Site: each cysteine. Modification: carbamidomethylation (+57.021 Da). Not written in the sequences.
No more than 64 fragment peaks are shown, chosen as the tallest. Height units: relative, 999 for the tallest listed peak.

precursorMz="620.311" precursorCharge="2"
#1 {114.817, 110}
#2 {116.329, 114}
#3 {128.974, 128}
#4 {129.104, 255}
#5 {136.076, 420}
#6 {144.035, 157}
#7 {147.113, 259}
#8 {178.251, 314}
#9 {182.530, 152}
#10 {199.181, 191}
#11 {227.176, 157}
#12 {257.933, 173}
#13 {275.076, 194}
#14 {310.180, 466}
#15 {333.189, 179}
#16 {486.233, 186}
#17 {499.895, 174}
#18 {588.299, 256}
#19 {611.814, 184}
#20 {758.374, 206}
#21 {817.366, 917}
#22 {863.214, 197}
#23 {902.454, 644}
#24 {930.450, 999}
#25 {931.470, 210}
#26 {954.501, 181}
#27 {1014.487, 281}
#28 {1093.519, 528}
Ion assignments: y1 +K = 147.113 | y2 +Y = 310.180 | y6²⁺ = 333.189 | b8 = 817.366 | b9 +L = 930.450 | b10 +Y = 1093.519 | y1-H2O = 129.104 | a9 = 902.454 | Imm-Y = 136.076
Candidates: {"RMESAAGNLYK": 0.90}
Mods: none
Molecular formula: C52H86N16O17S
Matched intensity: 57%
Cleavages seen: 4 of 10
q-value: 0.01
Protein's organism: Caenorhabditis elegans
Precursor neutral mass: 1238.607 Da

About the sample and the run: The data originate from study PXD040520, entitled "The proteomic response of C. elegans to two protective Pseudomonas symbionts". Sampled organism(s): Caenorhabditis elegans. The sample: material: whole body; genotype: wild type; treatment: Pseudomonas lurida MYb11; time: 12 h post L4 (young adult); medium: peptone-free medium plates. Proteins were proteolysed with trypsin. MS2 spectra: HCD, acquired on Orbitrap Fusion Lumos.